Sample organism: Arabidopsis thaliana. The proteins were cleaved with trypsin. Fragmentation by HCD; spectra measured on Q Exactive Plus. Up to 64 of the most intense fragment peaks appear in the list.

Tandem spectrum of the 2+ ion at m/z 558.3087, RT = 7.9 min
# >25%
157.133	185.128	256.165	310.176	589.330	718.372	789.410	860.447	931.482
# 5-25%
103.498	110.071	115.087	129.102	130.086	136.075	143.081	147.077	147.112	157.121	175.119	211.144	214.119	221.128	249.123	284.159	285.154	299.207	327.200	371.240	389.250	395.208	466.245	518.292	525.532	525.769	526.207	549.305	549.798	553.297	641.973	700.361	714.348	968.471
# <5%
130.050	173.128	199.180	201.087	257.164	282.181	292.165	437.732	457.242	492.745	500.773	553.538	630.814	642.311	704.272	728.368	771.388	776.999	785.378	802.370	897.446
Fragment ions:
  147.112 y1
  389.250 y2
  518.292 y3
  589.330 y4
  718.372 y5
  789.410 y6
  395.208 y6 2+
  860.447 y7
  931.482 y8
  466.245 y8 2+
  185.128 b2
  256.165 b3
  327.200 b4
  129.102 y1-H2O
  130.086 y1-NH3
  371.240 y2-H2O
  700.361 y5-H2O
  457.242 y8-H2O 2+
  157.133 a2
  299.207 a4
  549.305 precursor-H2O 2+
  549.798 precursor-NH3 2+
  115.087 internal-AA-CO
  143.081 internal-AA
  201.087 internal-AE
  214.119 internal-AAA
Putative peptide: AIAAAEAEK(gg)K [secure, 99%]
Chemical formula: C47H82N14O17
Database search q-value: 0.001